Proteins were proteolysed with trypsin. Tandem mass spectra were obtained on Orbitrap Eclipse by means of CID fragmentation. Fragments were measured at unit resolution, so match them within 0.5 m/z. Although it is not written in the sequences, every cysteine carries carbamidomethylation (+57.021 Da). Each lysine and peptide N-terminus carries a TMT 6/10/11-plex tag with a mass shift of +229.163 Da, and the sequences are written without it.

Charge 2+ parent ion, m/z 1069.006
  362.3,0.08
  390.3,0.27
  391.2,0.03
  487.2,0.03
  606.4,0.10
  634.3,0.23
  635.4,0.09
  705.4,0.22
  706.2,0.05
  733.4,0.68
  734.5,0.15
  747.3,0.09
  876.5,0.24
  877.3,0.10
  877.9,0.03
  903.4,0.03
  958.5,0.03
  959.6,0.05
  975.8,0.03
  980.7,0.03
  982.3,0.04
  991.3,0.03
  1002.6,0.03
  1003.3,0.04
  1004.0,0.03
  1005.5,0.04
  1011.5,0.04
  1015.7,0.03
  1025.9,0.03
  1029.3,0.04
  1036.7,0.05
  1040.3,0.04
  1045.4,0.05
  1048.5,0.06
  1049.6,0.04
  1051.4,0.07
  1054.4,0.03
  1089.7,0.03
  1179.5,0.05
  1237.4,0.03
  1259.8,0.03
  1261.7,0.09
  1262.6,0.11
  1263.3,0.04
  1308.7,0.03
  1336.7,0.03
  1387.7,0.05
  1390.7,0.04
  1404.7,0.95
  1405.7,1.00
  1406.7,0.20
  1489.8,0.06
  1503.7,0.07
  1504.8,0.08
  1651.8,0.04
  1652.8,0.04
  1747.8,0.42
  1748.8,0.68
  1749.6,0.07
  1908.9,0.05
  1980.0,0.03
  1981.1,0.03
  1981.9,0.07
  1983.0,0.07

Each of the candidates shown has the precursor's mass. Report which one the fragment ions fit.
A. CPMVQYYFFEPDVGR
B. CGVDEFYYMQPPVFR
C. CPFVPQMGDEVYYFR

Best fit: C
The b and y ion matches total 3 for A, 3 for B and 18 for C.

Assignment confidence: 0.99
Peak assignments:
747.3,y5
876.5,y6
1048.5,y8
1179.5,y9
1404.7,y11
1503.7,y12
1747.8,y14
390.3,b1
634.3,b3
733.4,b4
958.5,b6
1261.7,b9
1390.7,b10
1489.8,b11
1652.8,b12
362.3,a1
606.4,a3
705.4,a4
391.2,b1 M+1
635.4,b3 M+1
734.5,b4 M+1
877.3,y6 M+1
1049.6,y8 M+1
1405.7,y11 M+1